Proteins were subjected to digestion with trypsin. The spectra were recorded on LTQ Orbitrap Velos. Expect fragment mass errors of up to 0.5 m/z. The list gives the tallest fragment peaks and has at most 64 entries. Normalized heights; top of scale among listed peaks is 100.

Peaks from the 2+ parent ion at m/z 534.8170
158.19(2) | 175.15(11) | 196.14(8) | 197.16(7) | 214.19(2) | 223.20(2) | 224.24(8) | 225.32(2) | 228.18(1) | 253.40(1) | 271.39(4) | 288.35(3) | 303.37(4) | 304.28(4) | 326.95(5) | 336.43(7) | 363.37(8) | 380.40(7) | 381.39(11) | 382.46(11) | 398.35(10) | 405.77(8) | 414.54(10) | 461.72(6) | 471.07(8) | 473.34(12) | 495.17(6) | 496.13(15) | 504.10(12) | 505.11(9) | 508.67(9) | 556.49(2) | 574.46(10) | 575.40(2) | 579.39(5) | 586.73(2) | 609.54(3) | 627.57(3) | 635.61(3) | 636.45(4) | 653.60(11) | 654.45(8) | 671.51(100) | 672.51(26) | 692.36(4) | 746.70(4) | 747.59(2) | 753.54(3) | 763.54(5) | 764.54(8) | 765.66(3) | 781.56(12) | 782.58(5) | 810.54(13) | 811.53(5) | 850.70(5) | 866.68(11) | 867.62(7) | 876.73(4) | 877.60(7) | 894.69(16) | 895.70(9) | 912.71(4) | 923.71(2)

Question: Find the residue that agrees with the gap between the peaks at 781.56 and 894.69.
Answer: Observed difference: 113.13. Matching residue: leucine or isoleucine (L/I). Residue mass: 113.08.

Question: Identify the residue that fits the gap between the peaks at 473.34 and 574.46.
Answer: With a residue mass of 101.05, threonine (T) matches the gap of 101.12.

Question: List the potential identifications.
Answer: QLRPTGQLR (secure)

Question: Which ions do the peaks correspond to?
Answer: 175.15: y1 | 288.35: y2 | 473.34: y4 | 574.46: y5 | 671.51: y6 | 336.43: y6++ | 414.54: y7++ | 471.07: y8++ | 398.35: b3 | 781.56: b7 | 894.69: b8 | 158.19: y1-NH3 | 556.49: y5-H2O | 810.54: y7-NH3 | 923.71: y8-NH3 | 224.24: b2-H2O | 380.40: b3-H2O | 381.39: b3-NH3 | 579.39: b5-NH3 | 635.61: b6-H2O | 636.45: b6-NH3 | 763.54: b7-H2O | 764.54: b7-NH3 | 876.73: b8-H2O | 877.60: b8-NH3 | 214.19: a2 | 753.54: a7 | 866.68: a8 | 575.40: y5 M+1 | 672.51: y6 M+1 | 765.66: b7-NH3 M+1 | 782.58: b7 M+1 | 811.53: y7-NH3 M+1 | 895.70: b8 M+1

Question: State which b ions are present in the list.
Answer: b3, b7 and b8.

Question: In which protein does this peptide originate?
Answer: SH3 and PX domain-containing protein 2A (SH3PXD2A, Q5TCZ1), residues 781 to 789.

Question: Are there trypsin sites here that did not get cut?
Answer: No site was missed.